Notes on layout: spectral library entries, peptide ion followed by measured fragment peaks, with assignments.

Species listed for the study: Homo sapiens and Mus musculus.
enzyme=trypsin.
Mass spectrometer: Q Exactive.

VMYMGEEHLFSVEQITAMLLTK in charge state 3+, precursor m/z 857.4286
187.144	85 internal IT-CO
197.129	74 internal IT-H2O
201.123	139 internal VE-CO
203.121	999 a(2)
215.139	78 internal IT
229.118	175 internal VE
231.116	621 b(2)
240.098	106 internal EQ-H2O
248.160	200 y(2)
258.108	123 internal EQ
267.115	133 internal MY-CO
295.111	77 internal MY
361.243	203 y(3)
394.179	258 b(3)
417.218	69 internal ITAM
474.328	150 y(4)
500.790	77 y(9)-H2O++
530.303	68
566.256	78
567.318	77
605.373	154 y(5)
644.414	64
676.406	202 y(6)
697.292	89
747.274	93
777.454	670 y(7)
820.976	78
821.478	148
827.472	71
860.358	137
882.429	102
890.538	307 y(8)
921.021	66
921.518	195
955.528	93
977.038	71
985.055	63
985.544	219
997.456	77
1000.577	174 y(9)-H2O
1007.429	103
1018.596	170 y(9)
1023.535	119 y(18)++
1042.090	79
1071.601	69
1089.055	120 y(19)++
1090.465	107 b(9)
1092.617	167
1093.113	256
1147.640	198 y(10)
1149.641	173
1150.158	63
1155.638	125
1170.587	260 y(20)++
1236.611	70
1237.543	98 b(10)
1306.559	82 b(11)-H2O
1322.563	67
1324.572	93 b(11)
1333.737	159 y(12)
1374.708	62
1405.624	73 b(12)-H2O
1480.807	174 y(13)
1552.685	93 b(13)
Assignment confidence: very high

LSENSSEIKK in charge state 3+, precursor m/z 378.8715
84.045	99 immonium E-H2O
84.081	273 immonium K-NH3
85.102	26
86.097	999 immonium L/I
87.056	58 immonium N
102.055	81 immonium E
105.034	33
110.072	342
112.087	36
120.081	66
127.087	56
129.102	368 y(1)-H2O
130.086	80 y(1)-NH3
136.076	35
143.118	29
147.113	109 y(1)
155.082	26
166.061	88
171.077	30
173.128	62 a(2)
175.119	148
189.087	116
195.088	38
199.071	28
201.123	46 b(2)
211.977	131
217.082	106
223.156	44
229.988	93
234.125	36
239.114	101
251.150	90
252.109	29
256.154	42
258.155	56
266.958	43
275.207	47 y(2)
295.848	36
302.097	48
357.529	49
366.857	66
372.863	126
376.676	33
386.729	64
388.290	26 y(3)
403.224	33 y(7)++
409.176	28
414.245	87
458.741	57 y(8)-H2O++
467.746	29 y(8)++
468.184	91
489.778	27
490.279	57
500.252	40
509.255	48
511.250	62
511.762	43
512.300	28
598.256	32
604.368	47 y(5)
615.287	37
691.397	42 y(6)
788.409	24 y(7)-NH3
805.443	88 y(7)
Assignment confidence: very high

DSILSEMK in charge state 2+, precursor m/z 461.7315
69.071	31
70.066	274
72.081	236
74.061	34
84.045	52 immonium E-H2O
84.081	138 immonium K-NH3
86.097	999 immonium L/I
87.056	24
88.040	48 a(1)
91.058	41
101.071	26
102.055	61 immonium E
104.053	40 immonium M
110.071	48
113.071	23
120.081	76
129.102	280 y(1)-H2O
130.050	38
130.065	39
130.086	38 y(1)-NH3
131.082	32
136.076	56
141.102	28
147.113	102 y(1)
149.045	19
156.076	25
157.133	31
167.056	30
169.097	23
170.060	22
173.128	46 internal SI-CO
175.071	133 a(2)
175.119	150
185.055	22 b(2)-H2O
185.165	29
199.180	35 internal IL-CO
201.123	40 internal SI
203.066	80 b(2)
215.138	34
217.082	23 internal SE
227.175	20 internal IL
237.122	34
244.167	29
266.631	20
270.145	36
278.153	114 y(2)
298.140	70 b(3)-H2O
312.154	29 internal LSE-H2O
330.166	32 internal LSE
341.017	35
354.629	20
359.028	287
362.644	26
376.642	64
389.185	23 y(3)-H2O
429.089	122
487.335	33
490.132	22
494.227	147 y(4)
532.254	55
607.312	219 y(5)
616.378	38
679.341	23
720.395	55 y(6)
Assignment confidence: very high

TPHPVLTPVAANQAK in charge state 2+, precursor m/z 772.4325
110.072	697 immonium H
129.102	272 y(1)-H2O
130.087	128 y(1)-NH3
136.076	203
138.067	67
147.113	253 y(1)
169.134	156 internal PV-CO
171.114	108 a(2)
173.130	72
175.119	237
197.129	130 internal PV
199.107	74 b(2)
199.181	109
201.123	89 y(2)-NH3
209.140	61
218.150	108 y(2)
227.102	72
235.119	458 internal PH
235.142	63
239.096	100
249.159	73
274.130	63
310.178	190
310.210	67 internal PVL
316.176	104
318.156	159 b(3)-H2O
329.182	62 y(3)-NH3
336.166	525 b(3)
364.186	390
373.209	144
409.245	116
411.260	73 internal PVLT
437.267	63
447.274	65
460.254	111 y(4)
463.252	202
527.295	84
530.314	84
531.288	77 y(5)
534.304	70
572.304	87
602.326	112 y(6)
604.851	123 y(12)++
664.279	68
664.379	999 y(13)-H2O++
673.383	811 y(13)++
698.858	181
699.363	221
707.809	72
746.413	69 b(7)
750.924	69
755.392	83
798.448	435 y(8)
811.950	503
899.492	203 y(9)
969.520	93
987.504	108
1012.570	160 y(10)
1013.560	68
1051.483	78
1111.644	199 y(11)
1171.502	76
1208.703	680 y(12)
1238.568	64
Assignment confidence: very high